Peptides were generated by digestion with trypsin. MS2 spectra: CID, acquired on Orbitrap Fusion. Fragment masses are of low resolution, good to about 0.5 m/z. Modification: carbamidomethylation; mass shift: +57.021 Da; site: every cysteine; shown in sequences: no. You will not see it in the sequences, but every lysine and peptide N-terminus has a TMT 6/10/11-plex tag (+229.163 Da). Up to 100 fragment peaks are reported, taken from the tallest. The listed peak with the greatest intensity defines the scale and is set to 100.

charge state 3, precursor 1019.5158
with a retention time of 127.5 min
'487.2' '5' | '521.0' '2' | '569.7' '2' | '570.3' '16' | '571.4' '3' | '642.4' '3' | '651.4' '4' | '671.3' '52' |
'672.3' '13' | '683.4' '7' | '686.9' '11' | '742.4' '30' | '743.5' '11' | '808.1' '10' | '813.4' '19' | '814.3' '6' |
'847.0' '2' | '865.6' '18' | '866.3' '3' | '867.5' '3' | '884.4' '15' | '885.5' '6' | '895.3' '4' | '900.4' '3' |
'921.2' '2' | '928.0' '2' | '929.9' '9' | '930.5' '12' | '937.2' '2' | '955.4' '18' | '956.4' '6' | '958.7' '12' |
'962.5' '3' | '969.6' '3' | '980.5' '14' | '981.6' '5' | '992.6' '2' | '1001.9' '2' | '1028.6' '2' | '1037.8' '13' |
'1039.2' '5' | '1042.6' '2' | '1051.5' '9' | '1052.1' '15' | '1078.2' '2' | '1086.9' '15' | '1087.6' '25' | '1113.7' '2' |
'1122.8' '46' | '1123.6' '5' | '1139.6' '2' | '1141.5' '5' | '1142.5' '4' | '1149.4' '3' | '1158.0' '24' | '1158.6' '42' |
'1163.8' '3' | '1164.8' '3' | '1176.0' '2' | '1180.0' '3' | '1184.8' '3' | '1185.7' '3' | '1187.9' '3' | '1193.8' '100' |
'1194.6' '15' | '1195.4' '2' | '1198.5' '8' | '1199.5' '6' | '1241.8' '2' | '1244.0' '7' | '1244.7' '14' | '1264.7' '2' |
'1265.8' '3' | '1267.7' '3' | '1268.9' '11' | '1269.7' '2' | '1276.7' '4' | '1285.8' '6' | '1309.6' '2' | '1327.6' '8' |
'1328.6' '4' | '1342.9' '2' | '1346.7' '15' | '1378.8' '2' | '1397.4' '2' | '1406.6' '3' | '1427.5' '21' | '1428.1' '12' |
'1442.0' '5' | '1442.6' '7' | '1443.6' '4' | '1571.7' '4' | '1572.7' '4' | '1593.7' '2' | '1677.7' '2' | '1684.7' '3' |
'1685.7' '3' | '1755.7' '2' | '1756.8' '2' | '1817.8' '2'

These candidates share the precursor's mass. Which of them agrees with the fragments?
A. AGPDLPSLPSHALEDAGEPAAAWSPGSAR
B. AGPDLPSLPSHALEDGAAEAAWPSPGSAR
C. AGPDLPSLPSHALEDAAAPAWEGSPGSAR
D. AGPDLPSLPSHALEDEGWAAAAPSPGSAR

Option D, AGPDLPSLPSHALEDEGWAAAAPSPGSAR.

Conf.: very high, 99%
Fragment assignments: y5 = 487.2, b4 = 570.3, b11(2+) = 651.4, y7 = 671.3, y7 isotope = 672.3, b5 = 683.4, b12(2+) = 686.9, y8 = 742.4, b14(2+) = 808.1, y9 = 813.4, y9 isotope = 814.3, b15(2+) = 865.6, y10-18 = 866.3, y10 = 884.4, y10 isotope = 885.5, b16(2+) = 929.9, y11 = 955.4, y11 isotope = 956.4, b17(2+) = 958.7, b8-18 = 962.5, b8 = 980.5, b8 isotope = 981.6, b18(2+) = 1051.5, b20(2+) = 1122.8, y12 = 1141.5, y12 isotope = 1142.5, b21(2+) = 1158.0, b10 = 1164.8, b22(2+) = 1193.8, y13 = 1198.5, y13 isotope = 1199.5, b24(2+) = 1285.8, y14 = 1327.6, y14 isotope = 1328.6, y28(2+) = 1378.8, y15 = 1442.6, y15 isotope = 1443.6, y16 = 1571.7, y16 isotope = 1572.7, y17 = 1684.7, y17 isotope = 1685.7, y18 = 1755.7, y18 isotope = 1756.8